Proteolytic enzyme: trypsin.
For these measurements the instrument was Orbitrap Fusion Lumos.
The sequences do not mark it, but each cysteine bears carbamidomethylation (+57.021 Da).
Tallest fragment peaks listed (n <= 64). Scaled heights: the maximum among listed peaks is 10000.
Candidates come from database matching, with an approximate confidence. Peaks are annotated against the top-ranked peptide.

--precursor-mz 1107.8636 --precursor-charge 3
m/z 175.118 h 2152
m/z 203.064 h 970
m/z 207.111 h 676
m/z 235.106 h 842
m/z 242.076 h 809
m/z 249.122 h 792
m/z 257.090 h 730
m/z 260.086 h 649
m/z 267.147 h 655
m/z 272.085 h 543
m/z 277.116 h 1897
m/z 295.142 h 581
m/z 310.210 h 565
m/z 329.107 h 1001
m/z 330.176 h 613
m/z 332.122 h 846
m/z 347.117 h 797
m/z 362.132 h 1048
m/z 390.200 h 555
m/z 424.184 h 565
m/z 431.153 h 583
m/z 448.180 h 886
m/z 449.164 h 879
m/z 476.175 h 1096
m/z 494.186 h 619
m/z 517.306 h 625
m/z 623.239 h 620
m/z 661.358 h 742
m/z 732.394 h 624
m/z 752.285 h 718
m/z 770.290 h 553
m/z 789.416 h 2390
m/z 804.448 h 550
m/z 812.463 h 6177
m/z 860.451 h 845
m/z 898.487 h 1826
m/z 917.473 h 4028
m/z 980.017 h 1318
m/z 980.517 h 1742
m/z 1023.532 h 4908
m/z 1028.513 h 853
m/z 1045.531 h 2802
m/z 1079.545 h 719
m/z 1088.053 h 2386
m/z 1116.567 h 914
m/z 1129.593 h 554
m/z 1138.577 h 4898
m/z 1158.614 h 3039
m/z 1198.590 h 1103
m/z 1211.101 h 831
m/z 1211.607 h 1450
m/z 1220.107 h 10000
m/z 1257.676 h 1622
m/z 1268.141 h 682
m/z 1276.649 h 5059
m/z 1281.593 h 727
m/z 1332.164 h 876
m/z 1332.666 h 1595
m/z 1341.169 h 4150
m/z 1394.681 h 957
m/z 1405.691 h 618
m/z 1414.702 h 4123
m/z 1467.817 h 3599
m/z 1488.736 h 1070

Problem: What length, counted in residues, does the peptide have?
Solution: 32 residues in total.

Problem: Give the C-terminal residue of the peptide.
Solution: R (arginine).

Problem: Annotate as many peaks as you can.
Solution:
- y1, 175.118
- y5, 517.306
- y7, 661.358
- y8, 732.394
- y9, 789.416
- y10, 860.451
- y11, 917.473
- y12, 1045.531
- y13, 1158.614
- y14, 1257.676
- y16, 1467.817
- y17^2, 812.463
- y19^2, 898.487
- y20^2, 980.017
- y21^2, 1023.532
- y22^2, 1088.053
- y23^2, 1138.577
- y24^2, 1220.107
- y25^2, 1276.649
- y26^2, 1341.169
- y27^2, 1414.702
- b3, 260.086
- b4, 347.117
- b5, 494.186
- b7, 770.290
- y3-NH3, 330.176
- y12-NH3, 1028.513
- y22-NH3^2, 1079.545
- y24-H2O^2, 1211.101
- y25-NH3^2, 1268.141
- y26-H2O^2, 1332.164
- y26-NH3^2, 1332.666
- y27-H2O^2, 1405.691
- b3-H2O, 242.076
- b4-H2O, 329.107
- b5-H2O, 476.175
- b6-H2O, 623.239
- b7-H2O, 752.285
- internal SD, 203.064
- internal SF-CO, 207.111
- internal SF, 235.106
- internal FE-CO, 249.122
- internal FF-CO, 267.147
- internal FE, 277.116
- internal FF, 295.142
- internal PIV, 310.210
- internal FEI, 390.200
- internal FFE, 424.184
- y20^2 13C, 980.517
- y24-H2O^2 13C, 1211.607

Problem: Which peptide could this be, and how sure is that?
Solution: GSDSFFEIYTESYGDRPIVIQGAGAGSAVTAR
Match confidence: 99%

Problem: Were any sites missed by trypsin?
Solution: Missed cleavages: none.

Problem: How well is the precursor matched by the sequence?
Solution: The deviation from the calculated m/z of 1107.8723 is -7.8 ppm.

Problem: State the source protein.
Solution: Aspartate kinase (Fjoh_1494, A5FJU6), residues 760 to 791.

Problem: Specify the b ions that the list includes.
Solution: b3, b4, b5 and b7.